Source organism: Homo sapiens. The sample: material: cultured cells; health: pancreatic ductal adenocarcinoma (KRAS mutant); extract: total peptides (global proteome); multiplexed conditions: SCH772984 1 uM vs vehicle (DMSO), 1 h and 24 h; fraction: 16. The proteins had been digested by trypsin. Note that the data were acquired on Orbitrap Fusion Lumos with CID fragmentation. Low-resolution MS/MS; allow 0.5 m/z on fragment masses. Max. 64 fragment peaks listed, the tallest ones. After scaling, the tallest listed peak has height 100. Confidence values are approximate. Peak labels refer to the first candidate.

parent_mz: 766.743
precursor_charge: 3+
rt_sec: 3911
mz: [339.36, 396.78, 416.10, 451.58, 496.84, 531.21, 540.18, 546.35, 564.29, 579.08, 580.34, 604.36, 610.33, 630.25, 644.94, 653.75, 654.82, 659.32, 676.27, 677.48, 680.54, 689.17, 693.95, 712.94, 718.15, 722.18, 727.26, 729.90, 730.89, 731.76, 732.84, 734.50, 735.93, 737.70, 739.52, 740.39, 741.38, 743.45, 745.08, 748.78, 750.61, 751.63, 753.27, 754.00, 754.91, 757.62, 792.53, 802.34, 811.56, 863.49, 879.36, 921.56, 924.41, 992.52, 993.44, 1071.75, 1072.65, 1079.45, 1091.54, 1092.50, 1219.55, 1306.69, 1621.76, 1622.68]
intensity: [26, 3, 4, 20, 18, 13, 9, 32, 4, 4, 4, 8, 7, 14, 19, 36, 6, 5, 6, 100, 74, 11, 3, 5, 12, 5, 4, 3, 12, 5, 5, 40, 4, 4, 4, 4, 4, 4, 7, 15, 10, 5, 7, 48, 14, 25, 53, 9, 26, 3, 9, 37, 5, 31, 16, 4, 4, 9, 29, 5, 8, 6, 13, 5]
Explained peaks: y3^2 = 339.36 | y4^2 = 396.78 | y1 = 451.58 | y6^2 or b6^2 = 496.84 | y7-H2O^2 = 531.21 | y7^2 = 540.18 | b7^2 = 546.35 | y2 = 580.34 | y8^2 = 604.36 | b9-H2O^2 or y9-H2O^2 = 644.94 | y9^2 or b9^2 = 653.75 | y3-H2O = 659.32 | y3 = 677.48 | b10-H2O^2 = 680.54 | b10^2 = 689.17 | b11-H2O^2 = 745.08 | b11^2 = 754.00 | y4 = 792.53 | b12-H2O^2 = 802.34 | b12^2 = 811.56 | b5 = 879.36 | y5 = 921.56 | y6 or b6 = 992.52 | y7 = 1079.45 | b7 = 1091.54 | b7 isotope = 1092.50 | b8 = 1219.55 | b12 = 1621.76 | b12 isotope = 1622.68
What it could be:
1. [+304.2071]-EM[+15.9949]GQLIVQSAEDPEK[+304.2071]	0.99
Modifications: a TMTpro tag on the N-terminus, oxidation on M2 and a TMTpro tag on K15
Chemical formula: C86[13C]14H166N20[15N]4O34S
Matched intensity: 71%
Cleavages seen: 8 of 14
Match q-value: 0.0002
Neutral mass: 2297.207 Da
Residues the ladder does not order: E1-L5, I6-V7, S9-A10